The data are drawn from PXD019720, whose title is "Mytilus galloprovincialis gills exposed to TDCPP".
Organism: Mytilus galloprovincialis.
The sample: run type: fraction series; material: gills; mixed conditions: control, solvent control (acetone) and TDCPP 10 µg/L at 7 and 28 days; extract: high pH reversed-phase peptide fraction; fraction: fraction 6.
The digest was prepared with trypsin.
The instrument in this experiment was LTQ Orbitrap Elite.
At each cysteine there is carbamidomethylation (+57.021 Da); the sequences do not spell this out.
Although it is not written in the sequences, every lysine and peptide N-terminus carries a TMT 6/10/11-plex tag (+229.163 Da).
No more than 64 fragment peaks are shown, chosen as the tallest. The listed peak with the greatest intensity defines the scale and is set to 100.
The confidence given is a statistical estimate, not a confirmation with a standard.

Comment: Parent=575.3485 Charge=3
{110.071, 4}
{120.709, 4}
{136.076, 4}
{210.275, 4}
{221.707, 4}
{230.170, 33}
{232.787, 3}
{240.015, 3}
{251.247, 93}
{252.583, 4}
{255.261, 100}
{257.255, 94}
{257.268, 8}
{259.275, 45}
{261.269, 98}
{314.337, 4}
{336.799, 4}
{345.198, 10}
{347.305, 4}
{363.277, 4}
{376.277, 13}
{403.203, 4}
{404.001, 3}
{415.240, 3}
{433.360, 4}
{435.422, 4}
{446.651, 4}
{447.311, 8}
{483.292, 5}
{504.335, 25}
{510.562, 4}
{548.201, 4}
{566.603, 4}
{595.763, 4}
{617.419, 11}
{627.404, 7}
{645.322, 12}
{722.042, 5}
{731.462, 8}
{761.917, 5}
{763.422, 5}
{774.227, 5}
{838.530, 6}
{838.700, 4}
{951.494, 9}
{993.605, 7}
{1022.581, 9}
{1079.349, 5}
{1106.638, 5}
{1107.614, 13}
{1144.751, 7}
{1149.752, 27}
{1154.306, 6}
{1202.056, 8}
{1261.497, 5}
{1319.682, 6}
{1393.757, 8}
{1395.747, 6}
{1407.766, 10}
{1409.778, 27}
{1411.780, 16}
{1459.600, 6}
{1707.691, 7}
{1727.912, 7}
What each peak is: 230.17 whole tag; 504.34 y3; 1107.61 b5; 376.28 y1; 617.42 y4; 345.20 b1; 1022.58 y7; 731.46 y5; 447.31 y2; 136.08 Imm-Y
Shortlist:
1) DKYQNIGAK, very likely, 90%
Modifications: only the fixed ones
Chemical formula: C69[13C]12H133N16[15N]3O21
Share of listed intensity explained: 15%
Cleavages seen: 7 of 8
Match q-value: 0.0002
Species: Mytilus galloprovincialis
Observed mass: 1723.024 Da
Order not shown by the fragments: Y3-Q4